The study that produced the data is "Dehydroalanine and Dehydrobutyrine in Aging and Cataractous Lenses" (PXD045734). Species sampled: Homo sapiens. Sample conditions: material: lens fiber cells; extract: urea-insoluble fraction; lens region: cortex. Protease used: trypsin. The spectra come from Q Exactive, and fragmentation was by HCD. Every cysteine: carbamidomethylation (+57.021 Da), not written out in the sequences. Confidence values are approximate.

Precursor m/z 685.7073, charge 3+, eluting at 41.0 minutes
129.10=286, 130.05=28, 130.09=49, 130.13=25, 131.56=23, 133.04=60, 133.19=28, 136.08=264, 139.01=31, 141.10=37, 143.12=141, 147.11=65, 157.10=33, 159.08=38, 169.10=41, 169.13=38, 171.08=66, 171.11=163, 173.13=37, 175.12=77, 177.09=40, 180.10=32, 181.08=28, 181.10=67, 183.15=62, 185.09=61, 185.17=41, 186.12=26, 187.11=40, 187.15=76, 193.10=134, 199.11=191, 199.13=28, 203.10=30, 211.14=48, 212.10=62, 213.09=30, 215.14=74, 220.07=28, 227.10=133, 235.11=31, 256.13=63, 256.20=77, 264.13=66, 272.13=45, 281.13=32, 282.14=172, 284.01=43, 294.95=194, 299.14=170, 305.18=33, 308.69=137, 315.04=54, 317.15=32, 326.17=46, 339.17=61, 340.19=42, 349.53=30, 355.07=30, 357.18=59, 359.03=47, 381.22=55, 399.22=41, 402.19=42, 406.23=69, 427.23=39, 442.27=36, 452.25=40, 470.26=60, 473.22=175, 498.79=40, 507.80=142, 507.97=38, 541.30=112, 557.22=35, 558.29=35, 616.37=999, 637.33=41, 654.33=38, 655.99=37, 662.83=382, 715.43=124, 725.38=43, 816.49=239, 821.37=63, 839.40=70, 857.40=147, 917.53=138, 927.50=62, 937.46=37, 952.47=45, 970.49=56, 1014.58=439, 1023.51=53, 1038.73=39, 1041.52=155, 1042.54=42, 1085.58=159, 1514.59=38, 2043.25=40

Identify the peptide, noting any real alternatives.
AGTSPSPGTTLAPTTVPITSAK
Confidence in the match: high

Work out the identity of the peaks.
129.10	y1-H2O+
130.09	y1-NH3+
147.11	y1+
212.10	b3-H2O+
256.13	int. PGT
264.13	int. PSP-H2O
272.13	int. SPS
282.14	int. PSP
299.14	b4-H2O+
305.18	y3+
308.69	y6++
317.15	b4+
339.17	int. PSPG
357.18	int. PGTT
399.22	int. PTTV
406.23	y4+
470.26	int. PGTTL
498.79	y10-H2O++
507.80	y10++
541.30	int. PGTTLA
616.37	y6+
715.43	y7+
816.49	y8+
857.40	b10+
917.53	y9+
952.47	b11-H2O+
970.49	b11+
1014.58	y10+
1023.51	b12-H2O+
1041.52	b12+